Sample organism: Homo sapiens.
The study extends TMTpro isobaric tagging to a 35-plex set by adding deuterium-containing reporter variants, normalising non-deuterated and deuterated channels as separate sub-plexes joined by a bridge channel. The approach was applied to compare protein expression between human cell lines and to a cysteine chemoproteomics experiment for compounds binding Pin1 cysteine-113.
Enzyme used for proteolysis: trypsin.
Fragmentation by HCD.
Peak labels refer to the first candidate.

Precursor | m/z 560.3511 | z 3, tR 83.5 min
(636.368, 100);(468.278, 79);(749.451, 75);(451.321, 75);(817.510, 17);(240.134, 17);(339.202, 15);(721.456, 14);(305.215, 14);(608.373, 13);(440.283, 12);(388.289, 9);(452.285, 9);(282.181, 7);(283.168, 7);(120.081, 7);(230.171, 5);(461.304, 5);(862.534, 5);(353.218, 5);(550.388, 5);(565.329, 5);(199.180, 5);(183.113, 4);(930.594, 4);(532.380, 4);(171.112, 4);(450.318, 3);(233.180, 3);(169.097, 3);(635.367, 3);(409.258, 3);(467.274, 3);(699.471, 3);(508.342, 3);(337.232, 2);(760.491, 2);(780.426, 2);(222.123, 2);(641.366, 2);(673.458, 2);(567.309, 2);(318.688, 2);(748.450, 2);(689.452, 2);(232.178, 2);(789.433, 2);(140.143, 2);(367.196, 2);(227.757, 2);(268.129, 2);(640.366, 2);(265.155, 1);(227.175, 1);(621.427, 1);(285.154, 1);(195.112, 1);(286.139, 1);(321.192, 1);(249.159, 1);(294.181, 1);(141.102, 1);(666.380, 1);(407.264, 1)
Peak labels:
int(PA-CO)	141.10
int(PA)	169.10
int(IG)	171.11
int(LI-CO)	199.18
int(LI)	227.18
int(IGN[-17.0265])	268.13
int(PAL)	282.18
intact tag	305.22
int(GN[-17.0265]LV)	367.20
y5++	409.26
a1	440.28
y1	451.32
int(PALIG)	452.29
b1	468.28
y2-H2O	532.38
y2	550.39
b2	565.33
a3	608.37
b3	636.37
a4	721.46
b4	749.45
y4	760.49
y5	817.51
b5	862.53
y6	930.59
Sequences that fit:
1) [+304.2071]-YPALIGN[-17.0265]LVK[+304.2071] 0.70
2) other 0.30